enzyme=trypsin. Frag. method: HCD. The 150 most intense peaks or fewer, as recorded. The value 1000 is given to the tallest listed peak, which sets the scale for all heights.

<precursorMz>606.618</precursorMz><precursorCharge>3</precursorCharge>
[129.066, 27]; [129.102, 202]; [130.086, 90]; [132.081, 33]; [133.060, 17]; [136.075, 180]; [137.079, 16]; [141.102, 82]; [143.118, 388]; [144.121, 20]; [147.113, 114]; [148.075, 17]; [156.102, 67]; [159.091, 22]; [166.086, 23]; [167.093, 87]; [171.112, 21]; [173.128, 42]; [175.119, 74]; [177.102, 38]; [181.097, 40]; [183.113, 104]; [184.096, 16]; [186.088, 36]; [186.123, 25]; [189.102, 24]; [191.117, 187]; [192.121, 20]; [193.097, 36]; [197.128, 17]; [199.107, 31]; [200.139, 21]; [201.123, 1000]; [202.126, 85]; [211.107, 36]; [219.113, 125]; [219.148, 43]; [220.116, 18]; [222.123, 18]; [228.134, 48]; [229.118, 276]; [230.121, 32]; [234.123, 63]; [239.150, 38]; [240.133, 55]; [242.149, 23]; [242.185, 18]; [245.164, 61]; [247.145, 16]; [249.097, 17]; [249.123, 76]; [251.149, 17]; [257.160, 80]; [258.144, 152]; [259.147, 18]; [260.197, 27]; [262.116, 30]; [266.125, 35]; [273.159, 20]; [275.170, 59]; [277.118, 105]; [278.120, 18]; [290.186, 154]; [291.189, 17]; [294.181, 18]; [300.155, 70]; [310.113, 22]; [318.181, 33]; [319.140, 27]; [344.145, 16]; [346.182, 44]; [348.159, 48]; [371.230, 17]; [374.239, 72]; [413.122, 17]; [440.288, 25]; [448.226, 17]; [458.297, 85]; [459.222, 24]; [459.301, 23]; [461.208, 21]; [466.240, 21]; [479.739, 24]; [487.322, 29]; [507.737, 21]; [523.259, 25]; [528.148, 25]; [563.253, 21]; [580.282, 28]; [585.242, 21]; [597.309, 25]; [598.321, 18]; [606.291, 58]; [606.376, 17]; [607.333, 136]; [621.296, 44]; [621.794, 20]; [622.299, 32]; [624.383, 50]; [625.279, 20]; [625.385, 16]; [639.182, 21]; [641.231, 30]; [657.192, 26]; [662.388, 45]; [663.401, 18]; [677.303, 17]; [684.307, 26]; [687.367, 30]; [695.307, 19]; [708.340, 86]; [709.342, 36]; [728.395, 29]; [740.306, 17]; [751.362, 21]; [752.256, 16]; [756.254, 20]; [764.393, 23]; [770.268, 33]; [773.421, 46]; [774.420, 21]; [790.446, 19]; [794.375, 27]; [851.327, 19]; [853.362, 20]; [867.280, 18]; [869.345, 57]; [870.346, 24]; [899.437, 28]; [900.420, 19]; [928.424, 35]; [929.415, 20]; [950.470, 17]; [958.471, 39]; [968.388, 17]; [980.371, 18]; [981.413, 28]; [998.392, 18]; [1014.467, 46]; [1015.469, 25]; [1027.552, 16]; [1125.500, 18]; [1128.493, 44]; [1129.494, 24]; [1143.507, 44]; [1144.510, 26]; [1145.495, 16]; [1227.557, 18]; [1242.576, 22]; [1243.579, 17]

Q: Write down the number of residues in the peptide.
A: Peptide length = 15 residues.

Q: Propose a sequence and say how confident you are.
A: DIAFEVEDC[+57.0215]DHIVQK
P(correct): 0.99

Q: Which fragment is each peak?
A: y1-H2O at 129.102 | y1-NH3 at 130.086 | y1 at 147.113 | a2 at 201.123 | a2 isotope at 202.126 | b2-H2O at 211.107 | b2 at 229.118 | b2 isotope at 230.121 | y2-H2O at 257.160 | y2-NH3 at 258.144 | y2-NH3 isotope at 259.147 | y2 at 275.170 | b3 at 300.155 | int(VED) at 344.145 | y3 at 374.239 | int(C[+57.0215]DH) at 413.122 | y4 at 487.322 | y8++ at 507.737 | int(DC[+57.0215]DH) at 528.148 | y9-H2O++ at 563.253 | y5 at 624.383 | y5 isotope at 625.385 | y11-H2O++ at 677.303 | y7 at 899.437 | y8 at 1014.467 | y8 isotope at 1015.469 | y9-H2O at 1125.500 | y9 at 1143.507 | y9 isotope at 1144.510 | y10 at 1242.576 | y10 isotope at 1243.579

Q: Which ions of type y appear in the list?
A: y1, y2, y3, y4, y5, y7, y8, y9 and y10.

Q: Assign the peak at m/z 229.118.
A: For m/z 229.118, the assignment is b2: the first 2 residues (DI), charge 1+.